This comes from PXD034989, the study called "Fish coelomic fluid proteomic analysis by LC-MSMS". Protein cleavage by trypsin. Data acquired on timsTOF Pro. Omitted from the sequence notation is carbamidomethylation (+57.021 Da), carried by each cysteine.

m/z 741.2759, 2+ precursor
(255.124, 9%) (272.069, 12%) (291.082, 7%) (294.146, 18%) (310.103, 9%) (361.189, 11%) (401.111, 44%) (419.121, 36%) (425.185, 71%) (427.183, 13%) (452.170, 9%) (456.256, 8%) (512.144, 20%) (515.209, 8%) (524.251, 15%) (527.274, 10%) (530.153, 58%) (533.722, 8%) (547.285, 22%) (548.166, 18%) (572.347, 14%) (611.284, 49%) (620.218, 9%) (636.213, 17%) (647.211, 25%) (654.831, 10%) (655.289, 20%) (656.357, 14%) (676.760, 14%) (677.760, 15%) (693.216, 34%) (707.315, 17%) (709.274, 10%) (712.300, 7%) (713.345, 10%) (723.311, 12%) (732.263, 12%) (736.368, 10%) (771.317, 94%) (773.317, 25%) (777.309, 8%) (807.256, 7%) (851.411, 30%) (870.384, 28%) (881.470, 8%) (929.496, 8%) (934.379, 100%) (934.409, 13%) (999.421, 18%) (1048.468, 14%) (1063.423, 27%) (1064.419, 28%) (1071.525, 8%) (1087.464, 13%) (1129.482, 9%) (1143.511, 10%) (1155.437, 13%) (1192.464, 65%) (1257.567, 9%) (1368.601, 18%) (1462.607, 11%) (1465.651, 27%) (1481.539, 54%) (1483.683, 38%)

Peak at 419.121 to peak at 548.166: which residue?
With a residue mass of 129.043, glutamate (E) matches the gap of 129.045.

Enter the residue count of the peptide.
11 residues long.

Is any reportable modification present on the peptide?
Yes: oxidation on M10.

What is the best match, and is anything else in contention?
{"ECEEYCSVMM(ox)K": "95%"}

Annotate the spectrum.
294.15  y2 +M(ox)K
425.19  y3 +M
524.25  y4 +V
611.28  y5 +S
771.32  y6 +C
934.38  y7 +Y
1063.42  y8 +E
1192.46  y9 +E
419.12  b3 +ECE
548.17  b4 +E
361.19  y3-CH4SO
547.29  y5-CH4SO
707.32  y6-CH4SO
870.38  y7-CH4SO
999.42  y8-CH4SO
272.07  b2-H2O
401.11  b3-H2O
530.15  b4-H2O
693.22  b5-H2O
709.27  prec-CH4SO++
732.26  prec-H2O++
1481.54  prec
1064.42  y8 isotope

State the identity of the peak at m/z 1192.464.
The peak at m/z 1192.464 is y9: the last 9 residues (EEYCSVMMK), charge 1+.

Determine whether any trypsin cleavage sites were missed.
None were missed.

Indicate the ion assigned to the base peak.
The ion y7 accounts for m/z 934.379: the last 7 residues (YCSVMMK), charge 1+.